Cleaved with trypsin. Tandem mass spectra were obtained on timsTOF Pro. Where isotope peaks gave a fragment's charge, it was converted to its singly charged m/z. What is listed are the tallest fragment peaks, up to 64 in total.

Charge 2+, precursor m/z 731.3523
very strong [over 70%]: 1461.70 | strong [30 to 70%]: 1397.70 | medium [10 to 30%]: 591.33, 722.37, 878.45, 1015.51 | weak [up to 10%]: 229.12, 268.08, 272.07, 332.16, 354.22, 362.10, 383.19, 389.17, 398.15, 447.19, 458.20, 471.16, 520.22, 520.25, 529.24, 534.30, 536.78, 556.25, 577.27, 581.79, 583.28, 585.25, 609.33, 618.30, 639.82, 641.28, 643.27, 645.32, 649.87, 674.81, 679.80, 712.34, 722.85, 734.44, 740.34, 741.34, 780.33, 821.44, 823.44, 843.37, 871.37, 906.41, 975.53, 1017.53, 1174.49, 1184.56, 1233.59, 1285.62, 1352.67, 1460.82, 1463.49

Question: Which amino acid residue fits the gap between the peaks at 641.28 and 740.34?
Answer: The gap equals 99.06 and corresponds to valine (V), which has a residue mass of 99.07.

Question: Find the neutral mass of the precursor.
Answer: The value is 1460.690 Da, the product of (m/z − 1.00728) and 2.

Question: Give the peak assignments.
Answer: 534.30 [y4] | 591.33 [y5] | 722.37 [y6] | 821.44 [y7] | 878.45 [y8] | 1015.51 [y9] | 581.79 [y10++] | 1233.59 [y11] | 674.81 [y12++] | 229.12 [b2] | 447.19 [b4] | 641.28 [b6] | 740.34 [b7] | 871.37 [b8] | 520.25 [b5-CH4SO] | 577.27 [b6-CH4SO] | 712.34 [a7] | 722.85 [p-NH3++] | 1461.70 [p] | 471.16 [DAM(ox)H internal]

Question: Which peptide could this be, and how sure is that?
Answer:
#1 IDAM(ox)HGVMGPYVR	99%

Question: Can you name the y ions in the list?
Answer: y4, y5, y6, y7, y8, y9, y10, y11 and y12.